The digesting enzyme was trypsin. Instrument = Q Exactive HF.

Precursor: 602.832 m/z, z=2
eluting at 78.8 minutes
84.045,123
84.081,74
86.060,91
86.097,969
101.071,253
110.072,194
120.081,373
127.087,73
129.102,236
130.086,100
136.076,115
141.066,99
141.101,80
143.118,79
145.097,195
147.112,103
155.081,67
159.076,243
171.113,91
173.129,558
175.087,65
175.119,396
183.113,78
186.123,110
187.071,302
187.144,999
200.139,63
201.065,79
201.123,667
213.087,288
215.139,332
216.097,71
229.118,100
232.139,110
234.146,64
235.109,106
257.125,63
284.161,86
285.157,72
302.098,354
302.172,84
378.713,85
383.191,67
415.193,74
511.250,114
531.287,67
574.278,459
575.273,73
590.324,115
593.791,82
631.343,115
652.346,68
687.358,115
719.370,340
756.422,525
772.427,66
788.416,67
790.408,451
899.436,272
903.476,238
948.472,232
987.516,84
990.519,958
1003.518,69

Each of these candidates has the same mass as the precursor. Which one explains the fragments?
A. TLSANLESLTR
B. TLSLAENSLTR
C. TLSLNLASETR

The answer is B. Looking at matched b and y ions, we get 5 for A, 8 for B and 6 for C.

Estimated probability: 99%
Peaks accounted for:
ion	m/z
E-H2O immonium	84.045
L/I immonium	86.097
y1	175.119
a2	187.144
b2	215.139
b3-H2O	284.161
b3	302.172
y5	590.324
y6	719.370
y7	790.408
y8	903.476
y9	990.519